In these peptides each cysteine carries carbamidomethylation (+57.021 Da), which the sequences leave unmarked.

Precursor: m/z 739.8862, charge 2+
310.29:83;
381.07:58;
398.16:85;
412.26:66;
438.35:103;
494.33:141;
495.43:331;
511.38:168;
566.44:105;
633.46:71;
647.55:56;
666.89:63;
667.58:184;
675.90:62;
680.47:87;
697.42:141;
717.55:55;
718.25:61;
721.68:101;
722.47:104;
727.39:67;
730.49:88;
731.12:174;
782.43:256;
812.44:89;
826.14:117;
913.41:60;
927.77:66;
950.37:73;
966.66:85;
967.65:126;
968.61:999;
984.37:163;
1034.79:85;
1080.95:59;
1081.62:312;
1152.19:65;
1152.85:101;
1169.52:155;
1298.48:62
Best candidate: VNLAIWDTAGQER(+6) (99%)
Calculated monoisotopic mass: 1477.7621 Da | Precursor mass error: -2.9 ppm | Share of listed intensity explained: 79% | Bond coverage: 11 of 12
Peak identities: 310.29 is y2 or b3-NH3, 381.07 is b4-NH3, 398.16 is b4, 438.35 is y3, 494.33 is b5-NH3, 495.43 is y4, 511.38 is b5, 566.44 is y5, 633.46 is y11 2+, 667.58 is y6, 680.47 is b6-NH3, 697.42 is b6, 731.12 is parent-H2O 2+, 782.43 is y7, 812.44 is b7, 913.41 is b8, 950.37 is y8-H2O, 966.66 is b9-H2O, 967.65 is b9-NH3, 968.61 is y8, 984.37 is b9, 1081.62 is y9, 1152.85 is y10, 1169.52 is b11, 1298.48 is b12

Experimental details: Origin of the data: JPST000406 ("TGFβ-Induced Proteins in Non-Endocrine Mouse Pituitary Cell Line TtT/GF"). The sample comes from Mus musculus. The study asks which proteins are induced by TGFβ in the mouse pituitary cell line TtT/GF, which has folliculostellate and pericyte-like properties. SILAC was used: vehicle-treated cells in light medium were mixed with heavy-labelled cells treated with TGFβ or with the TGFβ receptor I inhibitor SB431542, in three experiments, with fractionated samples measured twice. Recorded for this sample: strain: TtT/GF; material: cultured cells; silac mix: vehicle (light) and TGFβ (heavy); fraction: fraction 4. The enzyme used for digestion was trypsin. Recorded on LTQ Orbitrap. Fragment m/z values are accurate only to about 0.5.